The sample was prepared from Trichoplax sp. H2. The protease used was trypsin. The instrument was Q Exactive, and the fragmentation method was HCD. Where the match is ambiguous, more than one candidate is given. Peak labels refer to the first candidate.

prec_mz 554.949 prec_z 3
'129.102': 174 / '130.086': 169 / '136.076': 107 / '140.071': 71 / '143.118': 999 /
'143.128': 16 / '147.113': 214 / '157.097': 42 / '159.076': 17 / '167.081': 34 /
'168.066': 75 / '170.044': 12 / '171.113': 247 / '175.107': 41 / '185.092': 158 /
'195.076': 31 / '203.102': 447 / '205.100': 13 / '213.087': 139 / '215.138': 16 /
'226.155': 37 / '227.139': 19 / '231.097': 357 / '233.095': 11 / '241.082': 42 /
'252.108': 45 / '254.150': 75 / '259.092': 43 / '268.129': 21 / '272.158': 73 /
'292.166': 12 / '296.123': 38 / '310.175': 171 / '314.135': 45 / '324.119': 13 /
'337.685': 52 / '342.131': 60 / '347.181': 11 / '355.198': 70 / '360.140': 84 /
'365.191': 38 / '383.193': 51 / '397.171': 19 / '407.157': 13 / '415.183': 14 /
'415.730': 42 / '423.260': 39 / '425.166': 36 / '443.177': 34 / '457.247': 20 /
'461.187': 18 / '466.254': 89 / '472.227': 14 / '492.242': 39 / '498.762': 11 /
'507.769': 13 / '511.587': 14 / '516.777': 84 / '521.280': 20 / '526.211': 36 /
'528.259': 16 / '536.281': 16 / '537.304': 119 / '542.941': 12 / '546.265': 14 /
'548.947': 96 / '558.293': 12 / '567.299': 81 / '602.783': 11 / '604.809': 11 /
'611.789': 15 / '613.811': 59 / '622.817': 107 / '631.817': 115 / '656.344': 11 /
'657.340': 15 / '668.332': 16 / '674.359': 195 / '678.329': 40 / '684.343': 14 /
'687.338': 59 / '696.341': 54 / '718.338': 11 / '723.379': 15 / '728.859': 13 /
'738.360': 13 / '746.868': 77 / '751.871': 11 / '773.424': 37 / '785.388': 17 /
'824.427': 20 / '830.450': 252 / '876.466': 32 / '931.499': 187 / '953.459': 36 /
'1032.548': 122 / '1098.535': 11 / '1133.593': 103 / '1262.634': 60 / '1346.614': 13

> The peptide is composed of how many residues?
Length: 15 residues.

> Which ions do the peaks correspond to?
147.113 y1 | 310.175 y2 | 423.260 y3 | 537.304 y4 | 674.359 y5 | 337.685 y5 2+ | 773.424 y6 | 830.450 y7 | 415.730 y7 2+ | 931.499 y8 | 466.254 y8 2+ | 1032.548 y9 | 516.777 y9 2+ | 1133.593 y10 | 567.299 y10 2+ | 1262.634 y11 | 631.817 y11 2+ | 696.341 y12 2+ | 746.868 y13 2+ | 171.113 b2 | 272.158 b3 | 129.102 y1-H2O | 130.086 y1-NH3 | 292.166 y2-H2O | 657.340 y5-NH3 | 457.247 y8-H2O 2+ | 507.769 y9-H2O 2+ | 558.293 y10-H2O 2+ | 622.817 y11-H2O 2+ | 687.338 y12-H2O 2+ | 738.360 y13-NH3 2+ | 254.150 b3-H2O | 383.193 b4-H2O | 611.789 b12-H2O 2+ | 668.332 b13-H2O 2+ | 143.118 a2 | 548.947 precursor-H2O 3+ | 157.097 internal GV | 159.076 internal TG | 175.107 internal TT-CO | 185.092 internal TT-H2O | 203.102 internal TT | 213.087 internal TE-H2O | 215.138 internal LT | 231.097 internal TE | 241.082 internal EE-H2O | 252.108 internal HN | 259.092 internal EE | 342.131 internal TEE-H2O | 360.140 internal TEE | 365.191 internal HNL | 461.187 internal TEET | 528.259 internal HNLY | 136.076 Y immonium

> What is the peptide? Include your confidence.
GLTEETTTGVHNLYK (secure)

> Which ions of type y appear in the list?
y1, y2, y3, y4, y5, y6, y7, y8, y9, y10, y11, y12 and y13.